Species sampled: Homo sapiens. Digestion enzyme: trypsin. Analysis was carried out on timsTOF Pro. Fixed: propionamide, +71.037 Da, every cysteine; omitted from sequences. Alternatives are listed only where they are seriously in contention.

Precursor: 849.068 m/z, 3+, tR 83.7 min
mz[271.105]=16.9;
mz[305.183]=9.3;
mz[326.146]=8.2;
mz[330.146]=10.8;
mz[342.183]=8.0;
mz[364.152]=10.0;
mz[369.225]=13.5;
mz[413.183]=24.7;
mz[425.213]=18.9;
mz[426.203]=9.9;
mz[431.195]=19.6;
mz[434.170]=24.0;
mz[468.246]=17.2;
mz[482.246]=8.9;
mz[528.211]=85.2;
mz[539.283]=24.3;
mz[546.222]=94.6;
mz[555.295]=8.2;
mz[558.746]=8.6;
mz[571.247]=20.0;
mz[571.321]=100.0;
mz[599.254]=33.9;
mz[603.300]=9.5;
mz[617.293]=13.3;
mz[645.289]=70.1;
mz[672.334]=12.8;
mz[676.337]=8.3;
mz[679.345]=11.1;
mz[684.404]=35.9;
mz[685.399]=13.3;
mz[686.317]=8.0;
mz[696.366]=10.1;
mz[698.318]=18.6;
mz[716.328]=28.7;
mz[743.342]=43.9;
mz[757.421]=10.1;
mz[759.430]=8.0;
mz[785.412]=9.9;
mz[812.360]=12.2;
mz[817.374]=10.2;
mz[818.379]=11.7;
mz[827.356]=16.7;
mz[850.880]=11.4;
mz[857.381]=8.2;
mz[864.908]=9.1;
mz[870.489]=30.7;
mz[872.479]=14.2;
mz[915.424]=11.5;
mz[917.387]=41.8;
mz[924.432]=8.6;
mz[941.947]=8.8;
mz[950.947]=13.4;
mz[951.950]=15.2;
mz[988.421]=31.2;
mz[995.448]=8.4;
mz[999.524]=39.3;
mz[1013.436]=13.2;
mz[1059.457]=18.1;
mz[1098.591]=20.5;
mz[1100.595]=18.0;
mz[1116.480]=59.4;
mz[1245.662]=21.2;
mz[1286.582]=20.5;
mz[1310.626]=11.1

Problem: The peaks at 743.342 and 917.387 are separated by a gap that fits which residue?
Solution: Spacing 174.045 -> cysteine (C) with propionamide, residue mass 174.046.

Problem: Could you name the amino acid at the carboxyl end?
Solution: Lysine (K)

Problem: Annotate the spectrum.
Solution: y3 at 305.183; y4 at 468.246; y5 at 539.283; y6 at 686.317; y7 at 743.342; y8 at 917.387; y9 at 988.421; y10 at 1059.457; y11 at 1116.480; y11(2+) at 558.746; y13 at 1286.582; y18(2+) at 864.908; y19(2+) at 915.424; y20(2+) at 950.947; b3 at 330.146; b4 at 431.195; b5 at 546.222; b6 at 645.289; b7 at 716.328; b8 at 817.374; y7-CH4SO at 679.345; y9-CH4SO at 924.432; y20-H2O(2+) at 941.947; b4-H2O at 413.183; b5-H2O at 528.211; b7-H2O at 698.318; b9-NH3 at 857.381; a6 at 617.293; int. FTD at 364.152

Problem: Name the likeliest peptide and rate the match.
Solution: [-17.0265]-QAFTDVATGSLGQGLGAACGM[+15.9949]AYTGK (confidence 0.99)
Looks chimeric with: NSSYFVEWIPNNVK (2+, m/z 848.92): y5 at 571.321; y6 at 684.404; b7 at 827.356; y7 at 870.489; y8 at 999.524; b8 at 1013.436; y9 at 1098.591; y10 at 1245.662